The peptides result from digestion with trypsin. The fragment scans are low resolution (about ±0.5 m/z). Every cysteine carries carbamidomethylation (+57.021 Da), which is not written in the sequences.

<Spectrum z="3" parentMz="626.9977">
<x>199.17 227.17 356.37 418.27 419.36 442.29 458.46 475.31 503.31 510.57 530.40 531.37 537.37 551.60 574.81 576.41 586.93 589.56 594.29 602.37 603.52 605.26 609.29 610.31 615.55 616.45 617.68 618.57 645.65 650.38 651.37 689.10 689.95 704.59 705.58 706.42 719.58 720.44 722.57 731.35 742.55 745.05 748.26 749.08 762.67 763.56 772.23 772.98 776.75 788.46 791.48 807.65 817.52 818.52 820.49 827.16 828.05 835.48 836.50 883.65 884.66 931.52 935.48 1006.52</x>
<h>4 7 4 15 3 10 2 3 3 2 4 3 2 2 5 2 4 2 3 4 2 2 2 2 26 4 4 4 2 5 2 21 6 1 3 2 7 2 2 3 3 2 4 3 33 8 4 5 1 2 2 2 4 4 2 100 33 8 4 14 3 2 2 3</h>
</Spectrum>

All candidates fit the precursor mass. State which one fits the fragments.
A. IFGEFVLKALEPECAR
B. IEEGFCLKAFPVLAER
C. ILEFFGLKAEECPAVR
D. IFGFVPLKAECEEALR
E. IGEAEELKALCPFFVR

Best fit: C
Compare the matched b and y ions: 5 for A, 5 for B, 19 for C, 4 for D and 3 for E.

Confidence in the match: almost certain, 99%
Peak annotations:
| m/z | ion |
|---|---|
| 199.17 | a2 |
| 227.17 | b2 |
| 356.37 | b3 |
| 442.29 | y4 |
| 503.31 | b4 |
| 530.40 | y9++ |
| 574.81 | b10++ |
| 586.93 | y10++ |
| 602.37 | y5 |
| 603.52 | y5 isotope |
| 615.55 | y11++ |
| 650.38 | b5 |
| 651.37 | b5 isotope |
| 689.10 | y12++ |
| 719.58 | b12++ |
| 731.35 | y6 |
| 762.67 | y13++ |
| 827.16 | y14++ |
| 883.65 | y15++ |